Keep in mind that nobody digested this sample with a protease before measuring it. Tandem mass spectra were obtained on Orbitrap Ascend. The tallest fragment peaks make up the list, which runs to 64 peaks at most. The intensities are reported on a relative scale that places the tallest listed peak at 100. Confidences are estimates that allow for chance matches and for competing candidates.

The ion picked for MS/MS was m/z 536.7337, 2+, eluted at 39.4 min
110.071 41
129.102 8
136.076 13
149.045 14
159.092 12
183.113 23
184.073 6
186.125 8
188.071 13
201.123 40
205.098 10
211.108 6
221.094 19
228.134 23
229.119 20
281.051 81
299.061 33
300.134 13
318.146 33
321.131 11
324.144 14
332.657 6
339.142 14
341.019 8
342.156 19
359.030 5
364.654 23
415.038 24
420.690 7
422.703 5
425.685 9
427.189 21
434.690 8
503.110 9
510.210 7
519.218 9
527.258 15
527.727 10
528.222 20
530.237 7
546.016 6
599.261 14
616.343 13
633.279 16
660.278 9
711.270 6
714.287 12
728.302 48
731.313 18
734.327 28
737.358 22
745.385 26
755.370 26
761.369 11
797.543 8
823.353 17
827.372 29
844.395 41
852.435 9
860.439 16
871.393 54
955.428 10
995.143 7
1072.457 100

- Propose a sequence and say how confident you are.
  SNHTGYAHW (confident, 99%)

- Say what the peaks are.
  - 110.071: H immonium
- 136.076: Y immonium
- 159.092: W immonium
- 184.073: b2-H2O
- 205.098: y1
- 321.131: b3-H2O
- 324.144: y2-H2O
- 339.142: b3
- 342.156: y2
- 425.685: b8-H2O++
- 427.189: y7-H2O++
- 434.690: b8++
- 527.727: precursor-H2O++
- 528.222: precursor-NH3++
- 633.279: y5
- 660.278: b6
- 714.287: b7-NH3
- 731.313: b7
- 734.327: y6
- 871.393: y7
- 1072.457: precursor

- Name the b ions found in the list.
  b3, b6, b7 and b8.

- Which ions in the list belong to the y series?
  y1, y2, y5, y6 and y7.

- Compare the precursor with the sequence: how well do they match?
  The mass error is +0.6 ppm, as the calculated m/z is 536.7334.